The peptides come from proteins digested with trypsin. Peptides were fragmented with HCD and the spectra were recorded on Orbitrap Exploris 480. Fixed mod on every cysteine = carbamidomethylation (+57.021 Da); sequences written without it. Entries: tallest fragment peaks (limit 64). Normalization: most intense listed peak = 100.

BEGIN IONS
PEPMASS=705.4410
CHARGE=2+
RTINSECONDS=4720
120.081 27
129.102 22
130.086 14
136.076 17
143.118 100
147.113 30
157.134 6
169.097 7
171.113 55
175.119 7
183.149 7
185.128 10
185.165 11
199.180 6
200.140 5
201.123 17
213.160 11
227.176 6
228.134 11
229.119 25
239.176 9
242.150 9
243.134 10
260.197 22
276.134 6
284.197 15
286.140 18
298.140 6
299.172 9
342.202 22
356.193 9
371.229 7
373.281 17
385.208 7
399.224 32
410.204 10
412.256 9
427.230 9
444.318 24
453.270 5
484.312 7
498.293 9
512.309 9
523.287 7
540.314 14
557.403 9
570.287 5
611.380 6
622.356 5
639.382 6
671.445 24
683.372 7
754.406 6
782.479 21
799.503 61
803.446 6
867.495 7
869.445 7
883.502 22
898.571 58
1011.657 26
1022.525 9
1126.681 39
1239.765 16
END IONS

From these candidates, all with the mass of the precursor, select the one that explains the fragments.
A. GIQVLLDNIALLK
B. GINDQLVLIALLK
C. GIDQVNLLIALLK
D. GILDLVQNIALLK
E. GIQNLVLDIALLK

Answer: D

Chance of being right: 0.99
Assignments: 143.118 is a2, 799.503 is y7, 898.571 is y8, 171.113 is b2, 1126.681 is y10, 399.224 is b4, 147.113 is y1, 1011.657 is y9, 229.119 is int(LD), 444.318 is y4, 671.445 is y6, 342.202 is int(ILD), 129.102 is y1-H2O, 260.197 is y2, 782.479 is y7-NH3, 373.281 is y3, 201.123 is int(LD-CO), 1239.765 is y11, 284.197 is b3, 130.086 is y1-NH3, 213.160 is int(LV), 228.134 is int(VQ), 185.165 is int(LV-CO), 185.128 is int(IA), 557.403 is y5, 512.309 is b5, 427.230 is int(QNIA), 412.256 is int(NIAL), 299.172 is int(NIA), 356.193 is int(QNI), 484.312 is a5, 371.229 is a4, 157.134 is int(IA-CO), 611.380 is b6, 227.176 is int(IL), 199.180 is int(IL-CO), 200.140 is int(VQ-CO)